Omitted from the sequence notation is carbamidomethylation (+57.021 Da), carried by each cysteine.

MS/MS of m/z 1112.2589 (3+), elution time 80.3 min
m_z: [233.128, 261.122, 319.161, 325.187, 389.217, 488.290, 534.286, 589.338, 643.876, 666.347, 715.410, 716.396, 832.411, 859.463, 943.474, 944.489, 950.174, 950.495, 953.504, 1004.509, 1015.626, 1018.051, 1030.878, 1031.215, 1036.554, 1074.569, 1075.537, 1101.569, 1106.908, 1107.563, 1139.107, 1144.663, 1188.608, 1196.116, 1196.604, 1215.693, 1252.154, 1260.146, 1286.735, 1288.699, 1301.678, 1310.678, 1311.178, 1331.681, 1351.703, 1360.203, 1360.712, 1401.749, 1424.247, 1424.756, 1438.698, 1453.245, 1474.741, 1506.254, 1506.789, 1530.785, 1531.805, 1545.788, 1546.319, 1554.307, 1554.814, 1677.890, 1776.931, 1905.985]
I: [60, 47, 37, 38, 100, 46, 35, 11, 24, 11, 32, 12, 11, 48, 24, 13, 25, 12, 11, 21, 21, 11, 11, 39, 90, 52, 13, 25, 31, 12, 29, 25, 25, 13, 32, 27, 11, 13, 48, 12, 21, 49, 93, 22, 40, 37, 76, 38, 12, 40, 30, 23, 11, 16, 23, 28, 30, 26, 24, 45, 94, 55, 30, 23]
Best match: NLPYKVTQDELKEVFEDAAEIRLVSKDGK
Posterior probability: 99%
Elemental formula: C148H240N38O49 | Precursor error: +2.8 ppm | Share of listed intensity explained: 57% | From protein: Nucleolin (NCL, P19338) | Species: Homo sapiens | Precursor neutral mass: 3333.755 Da
Peak assignments:
PYK internal	389.217
y27^2+ iso1	1554.814
y23^2+ iso1	1311.178
y24^2+ iso1	1360.712
y15	1677.890
y23^2+	1310.678
y12	1286.735
y27^2+	1554.307
y25^2+ iso1	1424.756
b23^2+	1351.703
b3	325.187
y13	1401.749
y3	319.161
y24^2+	1360.203
y5	534.286
b6	715.410
y16	1776.931
y14	1530.785
y11	1215.693
y27-NH3^2+	1545.788
b10	1188.608
y10	1144.663
y12^2+	643.876
y17	1905.985
y9	1015.626
b11	1301.678
y17-H2O^2+	944.489
y22^2+	1260.146
y21^2+	1196.116
y25^2+	1424.247
y17^2+	953.504

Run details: Derived from Homo sapiens. Leukocyte subsets isolated from blood by positive magnetic enrichment of CD14, CD4, CD8, CD19 and CD56; quantitative proteome analysis by LC-MS/MS on a Q Exactive. Proteolysis was carried out with trypsin. Peptides were fragmented with HCD.